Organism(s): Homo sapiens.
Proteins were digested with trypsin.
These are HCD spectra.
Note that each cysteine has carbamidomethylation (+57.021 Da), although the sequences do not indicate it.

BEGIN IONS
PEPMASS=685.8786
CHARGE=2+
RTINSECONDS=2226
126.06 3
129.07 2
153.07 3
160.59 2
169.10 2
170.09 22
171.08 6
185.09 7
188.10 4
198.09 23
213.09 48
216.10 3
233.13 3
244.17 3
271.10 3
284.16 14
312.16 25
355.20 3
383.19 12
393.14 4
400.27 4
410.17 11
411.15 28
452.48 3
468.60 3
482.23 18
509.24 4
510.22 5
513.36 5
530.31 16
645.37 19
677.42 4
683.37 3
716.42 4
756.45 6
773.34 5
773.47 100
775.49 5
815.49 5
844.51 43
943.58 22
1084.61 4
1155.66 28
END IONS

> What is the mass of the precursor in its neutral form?
A neutral mass of 1369.743 Da follows from (m/z − 1.00728) × 2.

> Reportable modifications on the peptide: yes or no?
No modification to report.

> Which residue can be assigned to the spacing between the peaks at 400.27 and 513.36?
The spacing of 113.09 matches leucine or isoleucine (L/I), whose residue mass is 113.08.

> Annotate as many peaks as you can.
y2 +PK 244.17
y3 +R 400.27
y4 +L 513.36
y6 +PY 773.47
y7 +A 844.51
y8 +V 943.58
y10 +PD 1155.66
b2 +QS 216.10
y6-NH3 756.45
b2-H2O 198.09
b4-H2O 410.17
b4-NH3 411.15
b5-H2O 509.24
b5-NH3 510.22
a2 188.10
internal AP 169.10
internal SP 185.09
internal PD 213.09
internal PDV 312.16
internal PDVA 383.19
internal PYLR 530.31

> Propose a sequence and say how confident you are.
QSPDVAPYLRPK
Reliability: near certain, 99%

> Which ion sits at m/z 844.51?
m/z 844.51 is y7: the last 7 residues (APYLRPK), charge 1+.

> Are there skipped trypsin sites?
It has none.